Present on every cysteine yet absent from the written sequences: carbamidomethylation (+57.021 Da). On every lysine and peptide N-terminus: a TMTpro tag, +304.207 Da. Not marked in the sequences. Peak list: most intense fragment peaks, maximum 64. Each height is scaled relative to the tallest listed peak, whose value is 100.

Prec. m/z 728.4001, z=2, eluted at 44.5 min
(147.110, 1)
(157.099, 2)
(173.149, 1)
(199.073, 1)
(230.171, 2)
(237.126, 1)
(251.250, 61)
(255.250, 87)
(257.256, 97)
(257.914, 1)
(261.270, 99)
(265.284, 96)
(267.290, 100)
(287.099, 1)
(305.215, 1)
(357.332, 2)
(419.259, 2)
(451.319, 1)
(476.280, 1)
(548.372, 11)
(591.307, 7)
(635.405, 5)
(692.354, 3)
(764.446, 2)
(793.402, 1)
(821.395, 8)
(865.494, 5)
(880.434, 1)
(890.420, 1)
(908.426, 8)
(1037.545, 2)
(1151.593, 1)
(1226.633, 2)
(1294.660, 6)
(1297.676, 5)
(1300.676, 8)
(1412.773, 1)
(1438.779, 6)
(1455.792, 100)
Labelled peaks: y_1 = 451.319; y_2 = 548.372; y_3 = 635.405; y_4 = 764.446; y_5 = 865.494; y_7 = 1037.545; b_1 = 419.259; b_2 = 476.280; b_3 = 591.307; b_4 = 692.354; b_5 = 821.395; b_6 = 908.426; b_6-H2O = 890.420; a_5 = 793.402; a_6 = 880.434; p = 1455.792; tag ion = 305.215
Assignment: NGDTESPK
Estimated probability: 0.90
Not ruled out: nothing close
Formula: C49[13C]14H104N12[15N]4O22
Calculated monoisotopic mass: 1454.7862 Da
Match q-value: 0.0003
Residues the ladder does not order: none

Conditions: Derived from Cricetulus griseus. Sample details: run type: fraction series; strain: CHO-K1 GS; material: cells; extract: tryptic peptides, high pH reversed-phase fraction; fraction: fraction 1. The proteins had been digested by trypsin. Instrument of acquisition: timsTOF Pro.